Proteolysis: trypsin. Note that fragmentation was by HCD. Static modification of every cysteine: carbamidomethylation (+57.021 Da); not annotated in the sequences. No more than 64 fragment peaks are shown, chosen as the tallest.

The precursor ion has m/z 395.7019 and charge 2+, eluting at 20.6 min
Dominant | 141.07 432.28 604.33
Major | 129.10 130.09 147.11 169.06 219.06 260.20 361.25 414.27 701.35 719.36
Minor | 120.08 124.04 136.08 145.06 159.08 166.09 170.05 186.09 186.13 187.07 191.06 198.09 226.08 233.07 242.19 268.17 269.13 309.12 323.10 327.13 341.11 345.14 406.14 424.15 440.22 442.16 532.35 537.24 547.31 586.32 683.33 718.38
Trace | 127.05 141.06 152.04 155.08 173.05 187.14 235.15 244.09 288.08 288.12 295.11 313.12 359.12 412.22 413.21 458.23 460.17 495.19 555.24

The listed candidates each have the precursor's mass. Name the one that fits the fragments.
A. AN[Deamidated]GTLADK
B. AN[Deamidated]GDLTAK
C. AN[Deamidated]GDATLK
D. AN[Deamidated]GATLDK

C - AN[Deamidated]GDATLK. Ion matches (b and y): 8 for A, 8 for B, 10 for C and 6 for D.

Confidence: 0.99
Interpreted peaks:
y_1-H2O 129.10
y_1-NH3 130.09
y_1 147.11
a_2 159.08
b_2-H2O 169.06
b_2-NH3 170.05
b_2 187.07
b_3-H2O 226.08
y_2-H2O 242.19
b_3 244.09
y_2 260.20
int(N[Deamidated]GD) 288.08
int(DAT) 288.12
b_4-H2O 341.11
int(GDAT) 345.14
b_4 359.12
y_3 361.25
y_4-H2O 414.27
y_4 432.28
y_5 547.31
y_6-H2O 586.32
y_6 604.33
y_7-H2O 701.35
y_7 719.36